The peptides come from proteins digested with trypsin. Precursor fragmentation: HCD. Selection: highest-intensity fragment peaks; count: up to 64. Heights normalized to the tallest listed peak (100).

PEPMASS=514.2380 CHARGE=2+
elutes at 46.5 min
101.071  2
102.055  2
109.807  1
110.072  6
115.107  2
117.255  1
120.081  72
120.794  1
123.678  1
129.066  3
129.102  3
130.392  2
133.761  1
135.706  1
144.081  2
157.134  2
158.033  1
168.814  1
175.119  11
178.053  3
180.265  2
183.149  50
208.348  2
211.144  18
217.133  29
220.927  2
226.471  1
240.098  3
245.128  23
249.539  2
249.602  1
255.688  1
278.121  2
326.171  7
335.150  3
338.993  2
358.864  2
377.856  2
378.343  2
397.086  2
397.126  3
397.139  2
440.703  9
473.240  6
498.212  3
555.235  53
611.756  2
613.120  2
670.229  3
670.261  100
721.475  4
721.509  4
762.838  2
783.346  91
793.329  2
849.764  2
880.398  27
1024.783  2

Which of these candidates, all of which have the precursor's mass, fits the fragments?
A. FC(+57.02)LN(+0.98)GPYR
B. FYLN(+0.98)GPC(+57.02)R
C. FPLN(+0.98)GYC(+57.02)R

FPLN(+0.98)GYC(+57.02)R, labeled C. Matched b and y ions stand at 3 for A, 4 for B and 11 for C.

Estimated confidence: very high
Peak annotations:
120.081,F immonium
175.119,y1
183.149,internal-PL-CO
211.144,internal-PL
217.133,a2
245.128,b2
278.121,y4^2
326.171,internal-PLN(+0.98)
335.150,y2
440.703,y7^2
473.240,b4
498.212,y3
555.235,y4
670.261,y5
783.346,y6
880.398,y7